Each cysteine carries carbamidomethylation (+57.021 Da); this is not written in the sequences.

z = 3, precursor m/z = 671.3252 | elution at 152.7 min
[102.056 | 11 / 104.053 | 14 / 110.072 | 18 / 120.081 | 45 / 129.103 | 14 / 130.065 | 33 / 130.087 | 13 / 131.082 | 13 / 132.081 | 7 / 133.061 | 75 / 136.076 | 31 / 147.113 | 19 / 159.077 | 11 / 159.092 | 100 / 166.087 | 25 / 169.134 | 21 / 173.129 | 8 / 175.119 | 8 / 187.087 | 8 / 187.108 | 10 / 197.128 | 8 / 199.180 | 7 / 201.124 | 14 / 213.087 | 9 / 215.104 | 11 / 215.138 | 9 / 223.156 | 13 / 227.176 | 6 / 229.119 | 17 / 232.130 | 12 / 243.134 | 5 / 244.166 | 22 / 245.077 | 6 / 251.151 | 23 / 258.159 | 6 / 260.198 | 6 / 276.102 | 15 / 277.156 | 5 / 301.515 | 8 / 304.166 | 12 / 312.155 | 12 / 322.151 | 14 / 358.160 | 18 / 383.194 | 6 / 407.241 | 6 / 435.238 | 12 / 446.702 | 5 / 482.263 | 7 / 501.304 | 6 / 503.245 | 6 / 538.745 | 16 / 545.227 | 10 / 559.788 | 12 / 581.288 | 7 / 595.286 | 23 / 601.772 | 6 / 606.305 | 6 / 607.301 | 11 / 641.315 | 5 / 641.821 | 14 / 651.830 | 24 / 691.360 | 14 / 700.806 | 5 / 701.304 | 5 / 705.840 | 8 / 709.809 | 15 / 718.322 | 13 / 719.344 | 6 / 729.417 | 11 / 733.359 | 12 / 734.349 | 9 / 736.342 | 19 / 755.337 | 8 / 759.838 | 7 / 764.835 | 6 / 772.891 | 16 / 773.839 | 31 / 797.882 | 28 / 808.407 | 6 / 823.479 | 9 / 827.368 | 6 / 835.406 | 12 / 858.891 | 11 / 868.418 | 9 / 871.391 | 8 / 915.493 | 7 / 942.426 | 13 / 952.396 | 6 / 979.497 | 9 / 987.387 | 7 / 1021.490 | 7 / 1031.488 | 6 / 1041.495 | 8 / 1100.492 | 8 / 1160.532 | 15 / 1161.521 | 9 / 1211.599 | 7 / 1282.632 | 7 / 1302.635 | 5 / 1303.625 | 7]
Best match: SPHIPYDHEILYEWVN (99%)
Modified residues: none
Error: +3.1 ppm
Cleavages seen: 9 of 15
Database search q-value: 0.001
From protein: Prolyl 3-hydroxylase OGFOD1 (OGFOD1, F1NBM0)
Organism: Gallus gallus
Observed mass: 2010.954 Da
Peptide ends: one end was not made by the enzyme
Order not fixed by the main ion series: S1-H3, P5-E9
Peak labels: imm. E (102.056); imm. H (110.072); y1 (133.061); imm. Y (136.076); imm. W (159.092); y2-17 (215.104); y2 (232.130); b3 (322.151); a4 (407.241); b4 (435.238); b9^2+ (538.745); b10^2+ (595.286); b11^2+ (651.830); b12^2+ (733.359); internal PYDHEI (755.337); b13^2+ (797.882)

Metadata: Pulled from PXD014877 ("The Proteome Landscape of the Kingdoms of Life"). Recorded for this sample: organism: Gallus gallus; fraction: high-pH fraction 7. The sample was digested using trypsin. Acquisition details: instrument Q Exactive, fragmentation HCD.